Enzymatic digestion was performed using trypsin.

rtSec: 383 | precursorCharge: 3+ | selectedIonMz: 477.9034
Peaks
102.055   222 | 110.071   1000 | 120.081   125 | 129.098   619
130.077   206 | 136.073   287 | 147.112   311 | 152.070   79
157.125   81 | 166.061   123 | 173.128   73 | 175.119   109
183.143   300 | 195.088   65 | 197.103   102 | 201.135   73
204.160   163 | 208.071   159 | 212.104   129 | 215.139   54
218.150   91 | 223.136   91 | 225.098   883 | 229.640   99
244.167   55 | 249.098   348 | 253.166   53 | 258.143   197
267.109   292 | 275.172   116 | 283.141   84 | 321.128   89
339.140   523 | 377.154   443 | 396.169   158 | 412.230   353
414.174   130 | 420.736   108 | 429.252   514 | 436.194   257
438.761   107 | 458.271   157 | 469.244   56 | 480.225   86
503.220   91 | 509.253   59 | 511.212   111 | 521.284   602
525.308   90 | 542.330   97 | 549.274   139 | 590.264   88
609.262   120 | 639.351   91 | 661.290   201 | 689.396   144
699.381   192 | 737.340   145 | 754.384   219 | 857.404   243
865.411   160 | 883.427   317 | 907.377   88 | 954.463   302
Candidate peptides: {"SHNPIEDNLHQK": "99%"}
Elemental formula: C60H94N20O21 | Theoretical neutral mass: 1430.6902 Da | Precursor mass error: -1.3 ppm | Share of listed intensity explained: 46% | Cleavages seen: 10 of 11 | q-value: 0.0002 | Termini: one end was not made by the enzyme | Residues whose order the peaks leave open: S1-H2
Ions assigned: 102.055 -> immonium E, 110.071 -> immonium H, 147.112 -> y1, 197.103 -> a2, 225.098 -> b2, 258.143 -> y2-NH3, 275.172 -> y2, 321.128 -> b3-H2O, 339.140 -> b3, 412.230 -> y3, 436.194 -> b4, 521.284 -> a5, 525.308 -> y4, 549.274 -> b5, 639.351 -> y5, 661.290 -> b6-NH3, 754.384 -> y6, 865.411 -> y7-H2O, 883.427 -> y7, 907.377 -> b8